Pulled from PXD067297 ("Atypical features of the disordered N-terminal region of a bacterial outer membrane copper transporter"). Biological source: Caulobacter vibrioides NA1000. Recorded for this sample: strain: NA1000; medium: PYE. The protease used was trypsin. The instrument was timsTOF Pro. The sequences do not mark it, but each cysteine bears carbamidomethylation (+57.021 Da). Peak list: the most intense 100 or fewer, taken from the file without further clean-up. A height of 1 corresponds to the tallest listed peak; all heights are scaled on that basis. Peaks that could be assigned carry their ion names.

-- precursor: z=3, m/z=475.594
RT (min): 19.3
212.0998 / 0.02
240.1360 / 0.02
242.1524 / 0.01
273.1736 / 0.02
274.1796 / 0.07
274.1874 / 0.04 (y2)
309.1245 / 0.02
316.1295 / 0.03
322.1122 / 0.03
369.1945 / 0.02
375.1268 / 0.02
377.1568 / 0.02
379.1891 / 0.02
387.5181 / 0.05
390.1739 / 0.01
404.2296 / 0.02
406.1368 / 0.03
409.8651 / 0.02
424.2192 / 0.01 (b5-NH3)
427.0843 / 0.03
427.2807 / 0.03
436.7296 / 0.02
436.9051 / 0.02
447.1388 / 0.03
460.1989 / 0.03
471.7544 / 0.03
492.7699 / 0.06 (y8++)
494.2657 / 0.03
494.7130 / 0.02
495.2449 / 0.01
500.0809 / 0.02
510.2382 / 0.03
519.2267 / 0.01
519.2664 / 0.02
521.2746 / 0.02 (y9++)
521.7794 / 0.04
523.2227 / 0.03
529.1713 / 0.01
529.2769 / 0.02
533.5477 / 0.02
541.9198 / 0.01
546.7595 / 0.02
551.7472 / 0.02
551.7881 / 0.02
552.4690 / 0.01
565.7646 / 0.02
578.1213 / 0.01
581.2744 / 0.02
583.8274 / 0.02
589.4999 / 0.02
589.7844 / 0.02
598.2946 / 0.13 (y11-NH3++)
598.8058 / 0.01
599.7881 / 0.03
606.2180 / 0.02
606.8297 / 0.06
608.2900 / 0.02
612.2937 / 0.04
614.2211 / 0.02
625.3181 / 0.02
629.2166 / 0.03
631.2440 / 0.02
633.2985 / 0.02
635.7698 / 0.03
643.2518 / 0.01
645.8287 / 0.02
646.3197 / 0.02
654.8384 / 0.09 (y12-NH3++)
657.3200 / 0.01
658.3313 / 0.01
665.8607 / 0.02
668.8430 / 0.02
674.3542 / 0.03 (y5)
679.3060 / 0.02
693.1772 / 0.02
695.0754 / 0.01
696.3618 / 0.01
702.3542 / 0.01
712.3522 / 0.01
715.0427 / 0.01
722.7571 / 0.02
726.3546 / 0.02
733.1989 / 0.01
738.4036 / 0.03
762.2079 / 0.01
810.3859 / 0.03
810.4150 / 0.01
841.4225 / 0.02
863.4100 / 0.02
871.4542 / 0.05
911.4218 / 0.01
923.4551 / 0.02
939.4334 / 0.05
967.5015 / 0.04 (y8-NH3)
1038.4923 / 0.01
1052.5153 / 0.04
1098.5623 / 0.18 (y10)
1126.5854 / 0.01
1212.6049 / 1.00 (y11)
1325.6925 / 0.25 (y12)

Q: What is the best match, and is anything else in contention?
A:
#1 VLNGGPNVRDEVR (99%)

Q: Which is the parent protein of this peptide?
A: SalR-family ligand-binding transcriptional regulator (CCNA_01829, A0A0H3C973), residues 25 to 37.

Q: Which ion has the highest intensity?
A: m/z 1212.6049 is labelled y11, which refers to the last 11 residues (NGGPNVRDEVR), charge 1+.